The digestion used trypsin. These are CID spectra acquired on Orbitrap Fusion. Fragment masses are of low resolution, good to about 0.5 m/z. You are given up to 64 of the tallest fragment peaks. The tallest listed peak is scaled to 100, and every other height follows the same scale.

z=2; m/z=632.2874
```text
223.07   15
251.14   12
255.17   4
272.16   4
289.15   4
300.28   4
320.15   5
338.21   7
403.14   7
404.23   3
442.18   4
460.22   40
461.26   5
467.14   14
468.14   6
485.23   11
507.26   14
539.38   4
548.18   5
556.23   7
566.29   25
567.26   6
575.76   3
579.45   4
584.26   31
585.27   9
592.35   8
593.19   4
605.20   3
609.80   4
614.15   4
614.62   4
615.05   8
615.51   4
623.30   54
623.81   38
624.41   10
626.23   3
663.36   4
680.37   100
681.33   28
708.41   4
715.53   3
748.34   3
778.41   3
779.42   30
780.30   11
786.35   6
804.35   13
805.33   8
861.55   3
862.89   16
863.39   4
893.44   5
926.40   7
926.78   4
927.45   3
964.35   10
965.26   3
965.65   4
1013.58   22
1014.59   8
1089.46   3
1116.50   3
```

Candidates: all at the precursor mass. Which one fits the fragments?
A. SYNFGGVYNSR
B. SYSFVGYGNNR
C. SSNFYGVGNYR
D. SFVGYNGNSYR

Candidate B.

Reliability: 0.99
Fragment assignments: 680.37 [y6], 460.22 [y4], 584.26 [b5], 779.42 [y7], 681.33 [y6 M+1], 566.29 [b5-H2O], 1013.58 [y9], 223.07 [a2], 467.14 [b4-H2O], 507.26 [y9 2+], 804.35 [b7], 251.14 [b2], 780.30 [y7 M+1], 485.23 [b4], 585.27 [b5 M+1], 1014.59 [y9 M+1], 805.33 [b7 M+1], 403.14 [y3], 926.40 [y8], 338.21 [b3], 468.14 [b4-H2O M+1], 567.26 [b5-H2O M+1], 786.35 [b7-H2O], 461.26 [y4 M+1], 320.15 [b3-H2O], 272.16 [y2-NH3], 289.15 [y2], 663.36 [y6-NH3], 442.18 [y4-H2O], 1089.46 [b10]